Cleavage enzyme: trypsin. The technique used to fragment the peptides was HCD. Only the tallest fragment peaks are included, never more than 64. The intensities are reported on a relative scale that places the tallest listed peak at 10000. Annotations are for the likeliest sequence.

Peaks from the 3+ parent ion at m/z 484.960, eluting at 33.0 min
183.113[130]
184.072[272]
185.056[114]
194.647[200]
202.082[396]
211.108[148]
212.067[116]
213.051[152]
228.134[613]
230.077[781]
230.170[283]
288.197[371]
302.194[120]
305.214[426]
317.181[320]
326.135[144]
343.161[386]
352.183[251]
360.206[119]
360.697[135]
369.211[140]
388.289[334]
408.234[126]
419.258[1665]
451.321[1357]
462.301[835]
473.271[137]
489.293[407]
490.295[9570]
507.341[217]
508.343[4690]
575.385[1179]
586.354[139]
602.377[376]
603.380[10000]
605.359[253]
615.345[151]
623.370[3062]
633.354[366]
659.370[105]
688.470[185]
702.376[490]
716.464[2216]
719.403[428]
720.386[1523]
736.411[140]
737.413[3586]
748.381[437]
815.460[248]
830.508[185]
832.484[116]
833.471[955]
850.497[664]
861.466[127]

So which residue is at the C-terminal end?
K (lysine).

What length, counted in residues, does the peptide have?
8 residues in total.

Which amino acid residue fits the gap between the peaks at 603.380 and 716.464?
The peaks are 113.084 apart, matching leucine or isoleucine (L/I) with residue mass 113.084.

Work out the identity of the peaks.
451.321 → y1
508.343 → y2
623.370 → y3
737.413 → y4
369.211 → y4²⁺
850.497 → y5
419.258 → b1
490.295 → b2
603.380 → b3
716.464 → b4
830.508 → b5
605.359 → y3-H2O
719.403 → y4-H2O
720.386 → y4-NH3
360.206 → y4-H2O²⁺
360.697 → y4-NH3²⁺
832.484 → y5-H2O
833.471 → y5-NH3
473.271 → b2-NH3
586.354 → b3-NH3
462.301 → a2
575.385 → a3
688.470 → a4
202.082 → int. ND-CO
228.134 → int. IN
230.077 → int. ND
343.161 → int. IND
305.214 → whole tag

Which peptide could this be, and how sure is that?
(tmtpro)-NAIINDGK(tmtpro)
Estimated probability: 99%